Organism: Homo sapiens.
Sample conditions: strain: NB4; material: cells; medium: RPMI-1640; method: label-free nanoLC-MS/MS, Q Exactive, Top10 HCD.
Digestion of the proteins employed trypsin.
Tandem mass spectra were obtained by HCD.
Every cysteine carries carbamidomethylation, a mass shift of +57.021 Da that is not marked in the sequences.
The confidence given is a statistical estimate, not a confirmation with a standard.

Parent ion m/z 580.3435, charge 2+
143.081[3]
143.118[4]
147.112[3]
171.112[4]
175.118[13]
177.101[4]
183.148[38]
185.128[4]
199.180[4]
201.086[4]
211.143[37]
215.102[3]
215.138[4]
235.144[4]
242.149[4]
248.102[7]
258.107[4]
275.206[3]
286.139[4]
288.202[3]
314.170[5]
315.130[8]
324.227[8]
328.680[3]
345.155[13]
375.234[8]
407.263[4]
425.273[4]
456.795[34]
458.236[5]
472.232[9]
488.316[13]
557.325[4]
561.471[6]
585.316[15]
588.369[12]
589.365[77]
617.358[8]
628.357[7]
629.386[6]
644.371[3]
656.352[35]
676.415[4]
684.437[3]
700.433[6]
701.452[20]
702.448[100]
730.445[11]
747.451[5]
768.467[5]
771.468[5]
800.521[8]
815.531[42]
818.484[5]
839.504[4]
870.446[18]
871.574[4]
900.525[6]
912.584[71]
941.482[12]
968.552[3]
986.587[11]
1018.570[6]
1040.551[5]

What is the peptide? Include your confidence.
[Carbamyl]-GFPLITITVR - 99%

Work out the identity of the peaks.
175.118 (y(1)), 375.234 (y(3)), 488.316 (y(4)), 589.365 (y(5)), 702.448 (y(6)), 815.531 (y(7)), 912.584 (y(8)), 456.795 (y(8)^2), 248.102 (b(2)), 345.155 (b(3)), 458.236 (b(4)), 684.437 (y(6)-H2O), 183.148 (PL-CO internal), 211.143 (PL internal), 215.138 (IT internal), 324.227 (PLI internal), 425.273 (PLIT internal)

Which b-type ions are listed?
b2, b3 and b4.